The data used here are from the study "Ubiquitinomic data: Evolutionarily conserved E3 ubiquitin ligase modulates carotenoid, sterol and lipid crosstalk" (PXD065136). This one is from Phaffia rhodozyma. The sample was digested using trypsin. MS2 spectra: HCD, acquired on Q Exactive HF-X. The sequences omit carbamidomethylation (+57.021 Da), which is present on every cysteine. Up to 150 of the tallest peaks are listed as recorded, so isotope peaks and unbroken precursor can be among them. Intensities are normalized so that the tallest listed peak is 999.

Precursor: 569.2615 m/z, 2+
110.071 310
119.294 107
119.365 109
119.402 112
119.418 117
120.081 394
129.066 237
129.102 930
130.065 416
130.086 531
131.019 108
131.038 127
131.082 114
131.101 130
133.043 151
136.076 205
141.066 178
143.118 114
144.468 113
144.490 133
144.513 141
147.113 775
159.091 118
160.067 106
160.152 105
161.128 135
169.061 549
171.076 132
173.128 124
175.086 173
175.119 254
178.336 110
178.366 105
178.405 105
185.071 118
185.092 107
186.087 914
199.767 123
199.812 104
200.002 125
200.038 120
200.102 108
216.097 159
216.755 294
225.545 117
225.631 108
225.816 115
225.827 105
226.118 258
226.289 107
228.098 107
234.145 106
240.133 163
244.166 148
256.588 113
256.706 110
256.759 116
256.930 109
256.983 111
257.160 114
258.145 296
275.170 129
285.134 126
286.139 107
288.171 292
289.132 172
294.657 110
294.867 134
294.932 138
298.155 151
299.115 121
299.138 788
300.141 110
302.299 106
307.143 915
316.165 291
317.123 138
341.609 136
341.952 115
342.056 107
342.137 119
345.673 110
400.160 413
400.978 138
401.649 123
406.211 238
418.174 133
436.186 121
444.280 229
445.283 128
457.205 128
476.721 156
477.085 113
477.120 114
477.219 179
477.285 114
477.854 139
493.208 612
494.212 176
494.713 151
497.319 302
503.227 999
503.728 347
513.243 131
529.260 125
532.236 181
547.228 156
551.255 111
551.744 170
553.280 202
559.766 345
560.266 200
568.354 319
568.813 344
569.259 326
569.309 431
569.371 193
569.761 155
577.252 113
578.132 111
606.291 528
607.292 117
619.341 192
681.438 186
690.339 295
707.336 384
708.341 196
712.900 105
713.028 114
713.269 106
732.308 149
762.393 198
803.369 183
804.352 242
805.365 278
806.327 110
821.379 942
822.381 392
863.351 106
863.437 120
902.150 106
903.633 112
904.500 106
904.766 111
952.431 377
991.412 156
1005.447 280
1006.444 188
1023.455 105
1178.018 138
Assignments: y1 (147.113); y2 (275.170); y3 (406.211); y4 (553.280); y5 (690.339); y5 2+ (345.673); y6 (805.365); y7 (952.431); y7 2+ (476.721); b2 (186.087); b6 (732.308); b7 (863.351); b8 (991.412); y1-H2O (129.102); y1-NH3 (130.086); y2-H2O (257.160); y2-NH3 (258.145); y8-NH3 2+ (532.236); b2-NH3 (169.061); precursor 2+ (569.259); internal FDH (400.160); internal FDHF (547.228); immonium H (110.071); immonium F (120.081); y7 2+ isotope (477.219); precursor 2+ isotope (569.761)
Putative peptide: GQFDHFMQK
Estimated probability: 99%
PTMs: none
Mass error: +1.0 ppm
Bond coverage: 7 of 8
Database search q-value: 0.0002
Source protein: glutamine--fructose-6-phosphate transaminase (isomerizing) (A0A0F7SME7)
Residues: 329-337
Organism: Phaffia rhodozyma
Measured neutral mass: 1136.508 Da